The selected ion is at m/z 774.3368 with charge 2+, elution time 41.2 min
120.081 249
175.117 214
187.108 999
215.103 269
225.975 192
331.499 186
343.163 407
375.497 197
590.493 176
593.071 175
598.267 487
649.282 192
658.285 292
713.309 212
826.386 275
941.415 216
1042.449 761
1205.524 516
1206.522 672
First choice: DVQYTDIDYMER
Match confidence: 99%
Mods: none; Formula: C66H98N16O25S; Theoretical neutral mass: 1546.6610 Da; Mass error: -1.2 ppm; Explained intensity: 76%; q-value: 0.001; From protein: Sucrase-isomaltase, intestinal (SI, P14410); Protein's organism: Homo sapiens; Residues whose order the peaks leave open: D1-V2, I7-D8, Y9-E11
Fragment assignments: 175.117 y1; 187.108 a2; 215.103 b2; 343.163 b3; 598.267 y4; 658.285 y10-H2O++; 826.386 y6; 941.415 y7; 1042.449 y8; 1205.524 y9; 1206.522 y9 M+1

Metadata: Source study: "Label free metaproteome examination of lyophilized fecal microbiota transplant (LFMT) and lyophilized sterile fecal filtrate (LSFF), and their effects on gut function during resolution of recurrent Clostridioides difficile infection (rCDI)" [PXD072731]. Origin (species): Homo sapiens. Protein cleavage by trypsin. Mass spectrometer: Orbitrap Exploris 480. Fragmentation method: HCD.